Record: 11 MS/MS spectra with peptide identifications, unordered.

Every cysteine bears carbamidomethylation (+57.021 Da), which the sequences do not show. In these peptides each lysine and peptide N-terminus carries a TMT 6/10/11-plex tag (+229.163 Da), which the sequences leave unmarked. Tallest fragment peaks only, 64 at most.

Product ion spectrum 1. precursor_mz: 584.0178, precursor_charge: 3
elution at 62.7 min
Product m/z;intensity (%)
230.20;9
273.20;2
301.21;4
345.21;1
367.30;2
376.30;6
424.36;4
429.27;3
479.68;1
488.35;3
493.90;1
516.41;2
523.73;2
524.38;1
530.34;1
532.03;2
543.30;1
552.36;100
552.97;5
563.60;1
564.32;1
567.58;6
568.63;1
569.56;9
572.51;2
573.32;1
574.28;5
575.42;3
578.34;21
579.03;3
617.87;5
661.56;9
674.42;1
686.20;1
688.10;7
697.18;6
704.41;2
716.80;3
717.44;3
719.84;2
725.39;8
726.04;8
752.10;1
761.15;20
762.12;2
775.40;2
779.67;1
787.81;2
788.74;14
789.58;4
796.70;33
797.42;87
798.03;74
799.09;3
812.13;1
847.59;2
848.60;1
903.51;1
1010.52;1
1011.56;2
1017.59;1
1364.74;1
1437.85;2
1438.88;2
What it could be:
* AQSTSAQNKK 90%
Mass error: -2.1 ppm
Interpreted peaks: b1+ at 301.21; y2++ at 367.30; y1+ at 376.30; y3++ at 424.36; b2+ at 429.27; b3+ at 516.41; y5++ at 523.73; y6++ at 567.58; precursor-H2O+++ at 578.34; y7++ at 617.87; y8++ at 661.56; b9++ at 688.10; b5+ at 704.41; y9++ at 725.39; b6+ at 775.40; b7+ at 903.51

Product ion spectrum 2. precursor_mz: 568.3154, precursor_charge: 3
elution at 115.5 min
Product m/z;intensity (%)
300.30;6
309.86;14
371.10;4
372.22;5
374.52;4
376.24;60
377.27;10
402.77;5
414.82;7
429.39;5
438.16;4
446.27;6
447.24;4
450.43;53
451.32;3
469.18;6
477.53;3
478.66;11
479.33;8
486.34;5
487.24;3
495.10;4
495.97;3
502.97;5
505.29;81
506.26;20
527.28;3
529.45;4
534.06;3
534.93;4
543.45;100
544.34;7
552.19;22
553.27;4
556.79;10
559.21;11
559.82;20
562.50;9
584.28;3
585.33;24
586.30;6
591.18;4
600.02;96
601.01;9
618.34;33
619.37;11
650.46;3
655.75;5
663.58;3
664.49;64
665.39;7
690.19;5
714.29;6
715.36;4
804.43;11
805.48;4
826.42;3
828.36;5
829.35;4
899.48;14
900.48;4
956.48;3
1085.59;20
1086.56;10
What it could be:
* DQLQNAGELEK 99%
Mass error: -3.5 ppm
Interpreted peaks: y3++ at 309.86; y1+ at 376.24; y1+ 13C at 377.27; y5++ at 402.77; b5++ at 414.82; b6++ at 450.43; b7++ at 478.66; y2+ at 505.29; y2+ 13C at 506.26; b8++ at 543.45; y8++ at 559.21; precursor-H2O+++ at 562.50; b9++ at 600.02; y3+ at 618.34; y3+ 13C at 619.37; b10++ at 664.49; b4+ at 714.29; y5+ at 804.43; y5+ 13C at 805.48; b5+ at 828.36; b6+ at 899.48; b6+ 13C at 900.48; b7+ at 956.48; b8+ at 1085.59; b8+ 13C at 1086.56

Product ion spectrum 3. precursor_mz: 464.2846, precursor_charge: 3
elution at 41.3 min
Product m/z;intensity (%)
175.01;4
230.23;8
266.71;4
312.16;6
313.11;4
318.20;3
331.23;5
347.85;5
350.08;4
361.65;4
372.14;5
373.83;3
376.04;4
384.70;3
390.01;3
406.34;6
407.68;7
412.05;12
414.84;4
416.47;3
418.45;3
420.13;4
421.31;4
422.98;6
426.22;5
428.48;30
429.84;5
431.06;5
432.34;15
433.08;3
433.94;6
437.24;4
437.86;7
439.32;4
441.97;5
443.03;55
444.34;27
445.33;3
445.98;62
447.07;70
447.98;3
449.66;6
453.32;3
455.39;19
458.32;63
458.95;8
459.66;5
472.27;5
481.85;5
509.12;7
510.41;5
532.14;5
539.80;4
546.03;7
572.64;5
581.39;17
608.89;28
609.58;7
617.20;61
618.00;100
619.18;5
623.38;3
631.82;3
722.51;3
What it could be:
* AAHNVHKR 99%
Mass error: -2.8 ppm
Interpreted peaks: precursor-H2O+++ at 458.32; b7++ at 608.89; b4+ at 623.38; b5+ at 722.51

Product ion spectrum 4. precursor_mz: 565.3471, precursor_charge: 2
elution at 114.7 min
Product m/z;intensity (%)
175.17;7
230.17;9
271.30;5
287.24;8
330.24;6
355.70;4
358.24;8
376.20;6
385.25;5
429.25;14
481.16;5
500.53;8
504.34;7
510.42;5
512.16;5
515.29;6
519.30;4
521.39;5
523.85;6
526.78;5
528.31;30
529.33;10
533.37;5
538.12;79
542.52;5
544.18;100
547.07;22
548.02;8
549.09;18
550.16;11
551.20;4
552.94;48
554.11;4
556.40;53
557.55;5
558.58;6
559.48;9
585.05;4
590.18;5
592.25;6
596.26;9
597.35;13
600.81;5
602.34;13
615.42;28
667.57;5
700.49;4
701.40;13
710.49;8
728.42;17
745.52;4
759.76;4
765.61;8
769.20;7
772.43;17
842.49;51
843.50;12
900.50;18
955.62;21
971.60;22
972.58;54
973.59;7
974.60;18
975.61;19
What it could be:
* GAAVSLNIR 99%
Mass error: -1.9 ppm
Interpreted peaks: y1+ at 175.17; b1+ at 287.24; a2+ at 330.24; b2+ at 358.24; y3-NH3+ at 385.25; b3+ at 429.25; b4-H2O+ at 510.42; y4+ at 515.29; b4+ at 528.31; b4+ 13C at 529.33; precursor-H2O++ at 556.40; b5-H2O+ at 597.35; y5+ at 602.34; b5+ at 615.42; y6+ at 701.40; b6-H2O+ at 710.49; b6+ at 728.42; y7+ at 772.43; b7+ at 842.49; y8+ at 843.50; b8+ at 955.62

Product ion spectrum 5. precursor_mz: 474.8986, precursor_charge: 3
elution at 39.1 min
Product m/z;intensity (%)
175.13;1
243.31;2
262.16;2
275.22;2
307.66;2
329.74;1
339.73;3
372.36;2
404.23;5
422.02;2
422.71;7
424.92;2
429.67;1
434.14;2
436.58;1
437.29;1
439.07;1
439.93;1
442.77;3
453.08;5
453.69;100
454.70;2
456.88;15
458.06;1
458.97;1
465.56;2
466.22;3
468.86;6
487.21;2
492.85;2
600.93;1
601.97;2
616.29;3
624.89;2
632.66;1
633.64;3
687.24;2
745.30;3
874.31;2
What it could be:
* QEEEEAM[+15.9949]RR 90%
Mass error: -2.3 ppm
Interpreted peaks: y5++ at 339.73; y6++ at 404.23; b2+ at 487.21; b3+ at 616.29; b4+ at 745.30

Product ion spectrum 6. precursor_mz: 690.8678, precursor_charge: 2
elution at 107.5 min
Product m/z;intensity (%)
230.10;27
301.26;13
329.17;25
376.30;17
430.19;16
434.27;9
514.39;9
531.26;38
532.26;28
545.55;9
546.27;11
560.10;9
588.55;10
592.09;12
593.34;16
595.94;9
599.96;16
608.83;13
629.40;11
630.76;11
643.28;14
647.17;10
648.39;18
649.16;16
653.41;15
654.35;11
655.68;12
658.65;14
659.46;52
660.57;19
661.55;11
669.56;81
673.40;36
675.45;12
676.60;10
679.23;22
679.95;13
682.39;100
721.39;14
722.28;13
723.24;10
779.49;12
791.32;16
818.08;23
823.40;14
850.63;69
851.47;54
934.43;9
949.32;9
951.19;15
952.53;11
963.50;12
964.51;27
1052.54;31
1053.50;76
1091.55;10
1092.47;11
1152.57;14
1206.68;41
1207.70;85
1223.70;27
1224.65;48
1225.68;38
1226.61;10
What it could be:
* VTYQELQDR 99%
Mass error: -2.7 ppm
Interpreted peaks: a1+ at 301.26; b1+ at 329.17; b2+ at 430.19; y4+ at 531.26; b3+ at 593.34; y5-NH3+ at 643.28; b4+ at 721.39; b5+ at 850.63; y7-NH3+ at 934.43; b6+ at 963.50; y8+ at 1052.54; b7+ at 1091.55; b8+ at 1206.68

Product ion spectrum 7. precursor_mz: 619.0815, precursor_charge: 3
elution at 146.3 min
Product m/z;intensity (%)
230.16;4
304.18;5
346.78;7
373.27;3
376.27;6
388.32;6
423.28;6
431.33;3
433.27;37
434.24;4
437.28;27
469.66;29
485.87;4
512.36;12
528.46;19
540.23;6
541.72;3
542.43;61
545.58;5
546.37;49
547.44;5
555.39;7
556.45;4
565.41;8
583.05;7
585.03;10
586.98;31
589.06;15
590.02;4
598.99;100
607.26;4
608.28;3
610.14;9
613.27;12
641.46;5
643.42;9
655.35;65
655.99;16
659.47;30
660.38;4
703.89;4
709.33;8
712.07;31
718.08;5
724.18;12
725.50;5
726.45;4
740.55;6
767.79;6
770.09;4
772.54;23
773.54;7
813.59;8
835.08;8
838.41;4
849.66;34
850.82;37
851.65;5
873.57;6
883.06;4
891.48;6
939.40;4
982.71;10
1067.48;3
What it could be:
* SAKQPLLIIGK 99%
Mass error: -2.6 ppm
Interpreted peaks: b3++ at 373.27; y1+ at 376.27; b2+ at 388.32; y2+ at 433.27; y2+ 13C at 434.24; b4++ at 437.28; b5++ at 485.87; b6++ at 542.43; y3+ at 546.37; y3+ 13C at 547.44; b7++ at 598.99; precursor-H2O+++ at 613.27; y4-H2O+ at 641.46; b8++ at 655.35; y4+ at 659.47; y4+ 13C at 660.38; b9++ at 712.07; b10++ at 740.55; y10++ at 770.09; y5+ at 772.54; y5+ 13C at 773.54; b4+ at 873.57; y7+ at 982.71

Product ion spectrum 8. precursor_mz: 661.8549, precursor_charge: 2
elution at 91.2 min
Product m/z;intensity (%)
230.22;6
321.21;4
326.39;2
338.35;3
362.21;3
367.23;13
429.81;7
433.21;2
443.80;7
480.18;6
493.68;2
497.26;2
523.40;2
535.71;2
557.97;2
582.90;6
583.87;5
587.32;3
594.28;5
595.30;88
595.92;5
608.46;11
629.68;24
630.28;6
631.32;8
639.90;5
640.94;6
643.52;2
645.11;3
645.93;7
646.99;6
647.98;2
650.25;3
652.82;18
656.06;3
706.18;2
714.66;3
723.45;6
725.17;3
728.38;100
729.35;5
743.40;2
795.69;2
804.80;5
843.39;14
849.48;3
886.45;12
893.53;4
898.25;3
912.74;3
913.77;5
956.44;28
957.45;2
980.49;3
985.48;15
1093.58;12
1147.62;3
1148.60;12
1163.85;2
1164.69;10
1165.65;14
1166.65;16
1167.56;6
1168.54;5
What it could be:
* HIDGAYVYR 99%
Mass error: -2.2 ppm
Interpreted peaks: y2-NH3+ at 321.21; b1+ at 367.23; b2+ at 480.18; b3+ at 595.30; precursor-H2O++ at 652.82; b5+ at 723.45; y6+ at 728.38; y6+ 13C at 729.35; y7+ at 843.39; b6+ at 886.45; y8+ at 956.44; y8+ 13C at 957.45; b7+ at 985.48; b8+ at 1148.60

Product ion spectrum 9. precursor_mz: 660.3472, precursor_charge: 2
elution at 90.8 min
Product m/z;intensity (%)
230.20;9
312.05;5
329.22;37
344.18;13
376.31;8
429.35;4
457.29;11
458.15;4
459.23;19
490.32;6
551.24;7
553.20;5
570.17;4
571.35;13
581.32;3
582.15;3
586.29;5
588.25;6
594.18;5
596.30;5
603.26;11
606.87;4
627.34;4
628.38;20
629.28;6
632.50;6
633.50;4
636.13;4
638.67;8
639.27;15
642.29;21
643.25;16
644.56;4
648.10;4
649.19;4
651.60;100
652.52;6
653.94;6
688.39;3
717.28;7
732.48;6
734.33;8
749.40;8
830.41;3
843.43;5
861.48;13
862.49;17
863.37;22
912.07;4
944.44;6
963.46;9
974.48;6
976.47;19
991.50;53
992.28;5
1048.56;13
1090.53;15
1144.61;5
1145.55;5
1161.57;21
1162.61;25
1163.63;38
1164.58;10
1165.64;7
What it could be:
* NINYQEGPR 99%
Mass error: -2.6 ppm
Interpreted peaks: y3+ at 329.22; b1+ at 344.18; a2+ at 429.35; b2+ at 457.29; b3+ at 571.35; y5+ at 586.29; precursor-H2O++ at 651.60; b4-NH3+ at 717.28; b4+ at 734.33; y6+ at 749.40; b5+ at 862.49; y7+ at 863.37; a6+ at 963.46; b6-NH3+ at 974.48; y8+ at 976.47; b6+ at 991.50; b7+ at 1048.56; b8+ at 1145.55

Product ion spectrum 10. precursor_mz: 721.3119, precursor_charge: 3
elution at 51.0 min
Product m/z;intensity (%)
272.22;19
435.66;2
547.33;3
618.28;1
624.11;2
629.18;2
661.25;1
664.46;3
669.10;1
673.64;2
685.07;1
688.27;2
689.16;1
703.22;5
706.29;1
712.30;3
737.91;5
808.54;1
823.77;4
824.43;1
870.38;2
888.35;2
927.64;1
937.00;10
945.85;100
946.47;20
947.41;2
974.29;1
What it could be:
* STEAHDGTCSAQGDEDPR 99%
Mass error: -2.0 ppm
Interpreted peaks: y2+ at 272.22; b6++ at 435.66; b3+ at 547.33; b12++ at 737.91; b14++ at 823.77; b16-H2O++ at 937.00; b16++ at 945.85

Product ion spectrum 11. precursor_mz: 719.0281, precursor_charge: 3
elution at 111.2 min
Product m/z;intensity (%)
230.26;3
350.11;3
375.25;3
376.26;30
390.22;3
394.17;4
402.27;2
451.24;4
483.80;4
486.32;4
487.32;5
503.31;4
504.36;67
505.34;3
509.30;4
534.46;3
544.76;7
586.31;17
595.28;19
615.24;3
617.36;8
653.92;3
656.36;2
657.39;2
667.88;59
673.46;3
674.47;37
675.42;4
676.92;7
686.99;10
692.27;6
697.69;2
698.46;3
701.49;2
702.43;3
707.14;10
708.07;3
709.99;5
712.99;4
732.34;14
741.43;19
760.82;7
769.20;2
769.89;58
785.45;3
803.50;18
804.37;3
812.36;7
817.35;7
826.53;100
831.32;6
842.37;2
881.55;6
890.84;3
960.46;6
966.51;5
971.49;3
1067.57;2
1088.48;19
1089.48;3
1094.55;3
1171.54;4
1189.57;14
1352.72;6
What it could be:
* CPQSEEGATYEGIQK 99%
Mass error: -2.0 ppm
Interpreted peaks: y1+ at 376.26; b1+ at 390.22; y5++ at 402.27; y6++ at 483.80; y2-H2O+ at 486.32; y2+ at 504.36; y2+ 13C at 505.34; b7++ at 509.30; y7++ at 534.46; b8++ at 544.76; b9-H2O++ at 586.31; b9++ at 595.28; b3+ at 615.24; y3+ at 617.36; b10-H2O++ at 667.88; y4+ at 674.47; y4+ 13C at 675.42; b10++ at 676.92; b4+ at 702.43; b11-H2O++ at 732.34; b11++ at 741.43; b12-H2O++ at 760.82; b12++ at 769.89; y5-H2O+ at 785.45; y5+ at 803.50; y5+ 13C at 804.37; b13-H2O++ at 817.35; b13++ at 826.53; b5+ at 831.32; b6+ at 960.46; y6+ at 966.51; y7+ at 1067.57; b8+ at 1088.48; b8+ 13C at 1089.48; b9-H2O+ at 1171.54; b9+ at 1189.57; b10+ at 1352.72

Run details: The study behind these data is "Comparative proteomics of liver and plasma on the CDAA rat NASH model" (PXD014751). Sample origin: Rattus norvegicus. Sample details: strain: Han Wistar (RjHan:WI); time: 12 weeks on diet; diet: CDAA and CSAA animals mixed in one TMT plex. Proteolytic enzyme: trypsin. Note that the data were acquired on Orbitrap Fusion Lumos with CID fragmentation. Low-resolution MS/MS; allow 0.5 m/z on fragment masses.